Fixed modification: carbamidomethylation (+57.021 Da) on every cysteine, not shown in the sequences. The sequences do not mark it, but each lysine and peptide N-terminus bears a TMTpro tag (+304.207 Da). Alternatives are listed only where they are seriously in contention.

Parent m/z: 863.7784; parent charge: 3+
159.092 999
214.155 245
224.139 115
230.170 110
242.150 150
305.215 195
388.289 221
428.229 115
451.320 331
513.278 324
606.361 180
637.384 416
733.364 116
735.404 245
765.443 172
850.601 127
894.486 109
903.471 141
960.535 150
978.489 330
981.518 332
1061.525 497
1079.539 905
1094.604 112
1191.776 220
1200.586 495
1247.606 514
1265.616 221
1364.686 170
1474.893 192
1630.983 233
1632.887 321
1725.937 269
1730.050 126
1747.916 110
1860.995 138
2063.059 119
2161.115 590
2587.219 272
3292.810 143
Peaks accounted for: y1 451.320 | y3 637.384 | y4 765.443 | y5 894.486 | y6 981.518 | y7 1094.604 | b3 606.361 | b4 735.404 | b6 978.489 | b7 1079.539 | b8 1265.616 | b9 1364.686 | b7-H2O 1061.525 | b8-H2O 1247.606 | immonium W 159.092 | cleaved tag 305.215
Putative IDs:
#1 LGMEQDTWVMISEQGEK (99%)
Modifications: only the fixed ones | Bond coverage: 12 of 16

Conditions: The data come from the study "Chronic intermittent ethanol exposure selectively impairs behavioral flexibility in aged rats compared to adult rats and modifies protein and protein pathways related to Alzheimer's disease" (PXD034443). The sample was prepared from Rattus norvegicus. Conditions of this sample: material: hippocampus; time: young adult (8 weeks old at start); tmt mix: ethanol gavage and water gavage rats; fraction: 23. Peptides were produced with trypsin as the protease. Mass spectrometer: Q Exactive HF.